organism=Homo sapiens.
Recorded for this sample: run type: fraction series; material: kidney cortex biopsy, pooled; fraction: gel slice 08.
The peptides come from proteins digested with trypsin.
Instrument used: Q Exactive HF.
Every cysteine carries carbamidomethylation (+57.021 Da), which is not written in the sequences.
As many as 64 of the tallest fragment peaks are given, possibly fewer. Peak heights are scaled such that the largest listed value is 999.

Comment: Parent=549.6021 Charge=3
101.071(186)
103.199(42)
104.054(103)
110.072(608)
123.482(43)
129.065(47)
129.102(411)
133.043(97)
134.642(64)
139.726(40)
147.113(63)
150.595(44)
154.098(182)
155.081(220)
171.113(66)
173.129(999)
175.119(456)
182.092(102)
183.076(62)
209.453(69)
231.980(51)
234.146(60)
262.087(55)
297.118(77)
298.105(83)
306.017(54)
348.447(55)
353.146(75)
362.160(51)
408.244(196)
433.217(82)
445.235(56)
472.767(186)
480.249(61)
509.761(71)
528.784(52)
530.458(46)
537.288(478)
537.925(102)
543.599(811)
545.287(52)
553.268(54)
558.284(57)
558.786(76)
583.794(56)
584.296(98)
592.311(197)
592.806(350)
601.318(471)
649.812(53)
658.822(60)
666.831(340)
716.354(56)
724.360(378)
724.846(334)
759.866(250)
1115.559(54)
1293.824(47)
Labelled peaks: 175.119 (y1), 408.244 (y6^2+), 472.767 (y7^2+), 537.288 (y8^2+), 601.318 (y9^2+), 666.831 (y10^2+), 724.360 (y11^2+), 759.866 (y12^2+), 592.311 (y9-18^2+), 592.806 (y9-17^2+), 182.092 (b2-18), 183.076 (b2-17), 297.118 (b3-18), 298.105 (b3-17), 101.071 (a1), 543.599 (parent-18^3+), 104.054 (M immonium)
Possible peptides:
  QADMQEEKNRIER [0.99]
Precursor error: +0.2 ppm
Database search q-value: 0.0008
From protein: Puromycin-sensitive aminopeptidase (NPEPPS, P55786)
Species: Homo sapiens
Observed mass: 1645.784 Da
Residues whose order the peaks leave open: K8-E12